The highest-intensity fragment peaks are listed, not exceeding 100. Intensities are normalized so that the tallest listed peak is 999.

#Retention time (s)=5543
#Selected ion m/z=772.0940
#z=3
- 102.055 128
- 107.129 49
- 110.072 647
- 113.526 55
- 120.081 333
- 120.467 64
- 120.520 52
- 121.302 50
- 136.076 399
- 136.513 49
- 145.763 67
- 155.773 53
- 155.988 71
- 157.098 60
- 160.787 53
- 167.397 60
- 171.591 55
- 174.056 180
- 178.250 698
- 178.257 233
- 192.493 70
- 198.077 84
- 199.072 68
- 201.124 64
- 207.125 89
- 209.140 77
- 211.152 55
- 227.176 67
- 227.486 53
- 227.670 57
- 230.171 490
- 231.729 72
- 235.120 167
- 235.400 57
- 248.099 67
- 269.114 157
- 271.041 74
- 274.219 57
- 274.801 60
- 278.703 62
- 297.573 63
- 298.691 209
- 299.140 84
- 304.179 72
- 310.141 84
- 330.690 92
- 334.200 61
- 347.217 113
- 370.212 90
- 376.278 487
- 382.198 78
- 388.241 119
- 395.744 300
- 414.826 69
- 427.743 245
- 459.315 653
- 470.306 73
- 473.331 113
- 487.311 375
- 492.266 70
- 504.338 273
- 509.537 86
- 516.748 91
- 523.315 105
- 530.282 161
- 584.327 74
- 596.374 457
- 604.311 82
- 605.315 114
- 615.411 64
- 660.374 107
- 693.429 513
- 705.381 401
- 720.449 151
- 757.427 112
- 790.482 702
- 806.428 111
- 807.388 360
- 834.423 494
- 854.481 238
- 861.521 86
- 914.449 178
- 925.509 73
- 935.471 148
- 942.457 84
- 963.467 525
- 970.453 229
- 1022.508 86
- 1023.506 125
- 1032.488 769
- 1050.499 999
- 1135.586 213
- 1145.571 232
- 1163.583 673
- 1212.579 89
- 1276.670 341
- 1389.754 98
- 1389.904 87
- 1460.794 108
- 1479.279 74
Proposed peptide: [TMT6plex]-GTVW[Dioxidation]EESIILAPPHM[Oxidation]K[TMT6plex] (90%)
Mods: a TMT 6/10/11-plex tag on the N-terminus, dioxidation on W4, oxidation on M15 and a TMT 6/10/11-plex tag on K16
Chemical formula: C99[13C]8H170N22[15N]2O30S
Intensity explained: 63%
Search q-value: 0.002
Species: Desulfitobacterium hafniense
Precursor neutral mass: 2313.260 Da
Order not shown by the fragments: G1-T2
Fragment assignments: 102.055 is Imm-E | 110.072 is Imm-H | 201.124 is TV internal | 207.125 is PH-28 internal | 227.176 is II internal | 230.171 is tag ion | 235.120 is PH internal | 298.691 is y3-64^2 | 330.690 is y3^2 | 376.278 is y1 | 388.241 is b2 | 395.744 is y5-64^2 | 427.743 is y5^2 | 459.315 is a3 | 487.311 is b3 | 523.315 is y2 | 596.374 is y3-64 | 660.374 is y3 | 693.429 is y4-64 | 705.381 is b4 | 757.427 is y4 | 790.482 is y5-64 | 806.428 is a5 | 834.423 is b5 | 854.481 is y5 | 861.521 is y6-64 | 925.509 is y6 | 935.471 is a6 | 963.467 is b6 | 1022.508 is a7 | 1032.488 is b7-18 | 1050.499 is b7 | 1135.586 is a8 | 1145.571 is b8-18 | 1163.583 is b8 | 1276.670 is b9 | 1389.754 is b10 | 1460.794 is b11

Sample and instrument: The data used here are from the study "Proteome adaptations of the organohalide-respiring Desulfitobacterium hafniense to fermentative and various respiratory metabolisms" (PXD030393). The sample under study is from Desulfitobacterium hafniense DCB-2. Sample details: strain: DCB-2; material: cells; extract: OFF-Gel peptide fraction; fraction: 05. Cleaved with trypsin. MS2 spectra: HCD, acquired on Orbitrap Fusion Lumos.